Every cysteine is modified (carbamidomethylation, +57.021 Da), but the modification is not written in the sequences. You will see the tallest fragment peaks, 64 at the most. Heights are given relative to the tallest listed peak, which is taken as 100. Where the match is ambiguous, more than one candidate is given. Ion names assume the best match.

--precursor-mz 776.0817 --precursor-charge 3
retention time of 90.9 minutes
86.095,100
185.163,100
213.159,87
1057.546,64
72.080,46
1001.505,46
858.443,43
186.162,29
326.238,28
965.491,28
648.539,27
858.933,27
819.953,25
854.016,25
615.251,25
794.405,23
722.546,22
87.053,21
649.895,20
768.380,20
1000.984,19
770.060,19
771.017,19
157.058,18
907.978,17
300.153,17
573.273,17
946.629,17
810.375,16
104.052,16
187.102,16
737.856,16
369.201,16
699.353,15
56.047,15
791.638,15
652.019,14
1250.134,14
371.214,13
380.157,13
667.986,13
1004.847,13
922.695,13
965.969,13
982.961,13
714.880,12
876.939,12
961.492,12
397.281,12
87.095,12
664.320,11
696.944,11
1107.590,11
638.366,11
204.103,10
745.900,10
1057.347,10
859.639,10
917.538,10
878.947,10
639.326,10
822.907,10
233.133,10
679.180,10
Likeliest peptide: unidentified
Measured neutral mass: 2325.223 Da

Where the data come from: The sample is from Morus alba. Recorded for this sample: material: suspension culture cells; extract: total protein, phenol extraction, tryptic digest; time: 72 h. Peptides were produced with trypsin as the protease. Spectra from 6550 iFunnel Q-TOF LC/MS, fragmentation method CID.